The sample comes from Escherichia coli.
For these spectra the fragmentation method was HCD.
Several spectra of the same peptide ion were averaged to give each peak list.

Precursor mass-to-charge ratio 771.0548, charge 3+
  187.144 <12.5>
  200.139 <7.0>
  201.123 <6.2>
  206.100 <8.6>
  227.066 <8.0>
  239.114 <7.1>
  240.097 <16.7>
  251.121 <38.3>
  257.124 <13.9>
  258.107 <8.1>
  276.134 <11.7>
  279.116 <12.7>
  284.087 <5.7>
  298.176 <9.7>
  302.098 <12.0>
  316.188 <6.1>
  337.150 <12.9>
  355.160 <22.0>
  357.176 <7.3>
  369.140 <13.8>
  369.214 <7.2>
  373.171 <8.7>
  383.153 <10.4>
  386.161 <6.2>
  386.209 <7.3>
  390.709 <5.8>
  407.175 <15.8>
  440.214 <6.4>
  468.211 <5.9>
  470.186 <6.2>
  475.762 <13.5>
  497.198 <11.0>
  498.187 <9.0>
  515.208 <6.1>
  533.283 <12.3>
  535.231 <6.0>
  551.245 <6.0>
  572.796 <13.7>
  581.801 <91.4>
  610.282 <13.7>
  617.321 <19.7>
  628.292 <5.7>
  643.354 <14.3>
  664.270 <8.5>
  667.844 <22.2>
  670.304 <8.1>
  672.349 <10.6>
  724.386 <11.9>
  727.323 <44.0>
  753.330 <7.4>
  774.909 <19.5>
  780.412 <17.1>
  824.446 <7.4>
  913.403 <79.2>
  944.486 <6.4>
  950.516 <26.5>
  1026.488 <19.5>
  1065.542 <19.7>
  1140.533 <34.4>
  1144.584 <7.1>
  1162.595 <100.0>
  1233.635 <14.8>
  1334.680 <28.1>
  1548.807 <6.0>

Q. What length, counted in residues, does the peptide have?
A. 21 residues.

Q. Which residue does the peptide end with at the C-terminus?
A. The residue is glutamine (Q).

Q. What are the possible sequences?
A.
- MFQQEVTITAPN[+0.9840]GLHTRPAAQ (99%)

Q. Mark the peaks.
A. y11 1162.595, y11++ 581.801, a2 251.121, y13 1334.680, y9 950.516, y13++ 667.844, y10 1065.542, y12++ 617.321, y15++ 774.909, y7 780.412, internal QE-H2O 240.097, b3 407.175, y12 1233.635, y6 643.354, internal QQ 257.124, y11-H2O++ 572.796, y9++ 475.762, b2 279.116, y14++ 724.386, internal FQ 276.134, internal TIT-H2O 298.176, b5 664.270, internal QE 258.107, y16++ 824.446, internal QEV 357.176, internal HT 239.114, y11-H2O 1144.584, y18-NH3++ 944.486, internal VT 201.123, internal QQE 386.161, internal TIT 316.188, y15 1548.807, b4 535.231, y7++ 390.709

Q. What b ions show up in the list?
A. b2, b3, b4 and b5.

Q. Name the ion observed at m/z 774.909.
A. It is y15++ at m/z 774.909: the last 15 residues (TITAPNGLHTRPAAQ), charge 2+.